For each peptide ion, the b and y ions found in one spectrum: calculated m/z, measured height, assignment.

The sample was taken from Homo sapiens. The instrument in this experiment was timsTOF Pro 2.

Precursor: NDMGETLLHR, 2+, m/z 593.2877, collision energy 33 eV
312.178 / 33% y2
425.262 / 46% y3
538.346 / 3% y4
547.182 / 19% b5
639.394 / 100% y5
648.229 / 33% b6
768.436 / 44% y6
825.458 / 25% y7
956.498 / 27% y8

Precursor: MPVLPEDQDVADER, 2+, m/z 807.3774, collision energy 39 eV
304.162 / 61% y2
328.169 / 100% b3
419.188 / 37% y3
441.253 / 86% b4
490.226 / 24% y4
589.294 / 40% y5
667.348 / 18% b6
704.321 / 19% y6
782.375 / 35% b7
832.380 / 38% y7
947.406 / 18% y8
1025.461 / 17% b9
1124.529 / 30% b10
1173.502 / 66% y10
1286.586 / 25% y11
1310.593 / 12% b12
1482.707 / 12% y13

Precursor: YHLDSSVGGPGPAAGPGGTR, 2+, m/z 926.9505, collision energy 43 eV
301.130 / 44% b2
529.241 / 43% b4
544.284 / 70% y6
615.321 / 100% y7
616.273 / 47% b5
686.358 / 17% y8
783.411 / 67% y9
840.432 / 77% y10
937.485 / 48% y11
994.506 / 38% y12
1051.528 / 61% y13
1150.596 / 46% y14
1439.687 / 19% y17
1552.771 / 32% y18

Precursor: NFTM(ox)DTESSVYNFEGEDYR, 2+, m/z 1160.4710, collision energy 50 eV
453.209 / 79% y3
639.273 / 61% y5
768.316 / 67% y6
942.351 / 100% b8
1029.427 / 66% y8
1192.491 / 48% y9
1378.591 / 31% y11

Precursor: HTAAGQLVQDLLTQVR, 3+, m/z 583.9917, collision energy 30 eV
310.151 / 25% b3
381.188 / 22% b4
402.246 / 27% y3
438.210 / 27% b5
503.294 / 67% y4
566.268 / 100% b6
567.799 / 23% b11++
616.378 / 73% y5
679.352 / 42% b7
729.462 / 30% y6
778.421 / 24% b8
844.489 / 6% y7
906.479 / 9% b9
972.547 / 39% y8
1021.506 / 37% b10
1071.616 / 6% y9
1134.590 / 20% b11

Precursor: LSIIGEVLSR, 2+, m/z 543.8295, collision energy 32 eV
262.151 / 29% y2
314.207 / 18% b3
375.235 / 29% y3
474.303 / 17% y4
484.313 / 21% b5
603.346 / 35% y5
660.367 / 100% y6
712.424 / 36% b7
773.452 / 67% y7
886.536 / 26% y8
973.568 / 26% y9

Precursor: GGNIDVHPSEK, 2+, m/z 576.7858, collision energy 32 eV
342.177 / 7% b4
457.204 / 37% b5
460.240 / 100% y4
556.273 / 50% b6
597.299 / 60% y5
693.331 / 69% b7
696.367 / 91% y6
811.394 / 54% y7
924.479 / 48% y8

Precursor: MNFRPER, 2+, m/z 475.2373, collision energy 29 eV
246.091 / 34% b2
393.159 / 51% b3
401.214 / 100% y3
549.260 / 44% b4
557.315 / 33% y4
646.313 / 24% b5
704.384 / 28% y5
775.356 / 67% b6
818.427 / 24% y6

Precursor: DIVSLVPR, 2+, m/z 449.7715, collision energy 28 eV
229.118 / 30% b2
272.172 / 19% y2
371.240 / 31% y3
484.324 / 31% y4
571.356 / 100% y5
670.425 / 78% y6

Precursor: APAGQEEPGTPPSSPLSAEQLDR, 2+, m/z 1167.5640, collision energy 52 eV
425.214 / 72% b5
554.257 / 52% b6
660.331 / 84% y5
683.299 / 57% b7
818.400 / 53% y7
837.374 / 33% b9
938.421 / 100% b10
1028.537 / 77% y9
1306.591 / 56% b14
1396.707 / 70% y13
1651.829 / 33% y16

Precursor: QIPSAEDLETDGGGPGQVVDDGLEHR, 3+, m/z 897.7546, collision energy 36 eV
470.728 / 47% y8++
611.326 / 50% y5
661.328 / 35% y12++
689.839 / 25% y13++
726.353 / 37% y6
804.374 / 100% y16++
841.380 / 31% y7
854.425 / 30% b8
919.419 / 54% y18++
940.448 / 27% y8
975.961 / 50% y19++
1039.517 / 4% y9
1177.031 / 8% y23++
1225.557 / 47% y24++

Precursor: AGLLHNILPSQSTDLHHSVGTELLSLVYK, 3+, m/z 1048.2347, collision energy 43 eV
355.234 / 52% b4
409.245 / 70% y3
522.329 / 44% y4
606.336 / 37% b6
609.361 / 62% y5
719.420 / 33% b7
791.933 / 100% y14++
832.504 / 48% b8
848.475 / 39% y15++
849.452 / 59% b16++
917.982 / 37% b17++
1156.100 / 21% y21++
1221.709 / 14% y11
1269.184 / 43% y23++

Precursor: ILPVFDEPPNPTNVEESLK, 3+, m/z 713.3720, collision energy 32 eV
476.271 / 54% y4
508.767 / 40% y9++
605.314 / 60% y5
614.314 / 100% y11++
662.841 / 70% y12++
704.383 / 73% y6
814.435 / 56% b7
818.425 / 72% y7
919.473 / 78% y8
1016.526 / 58% y9
1227.622 / 75% y11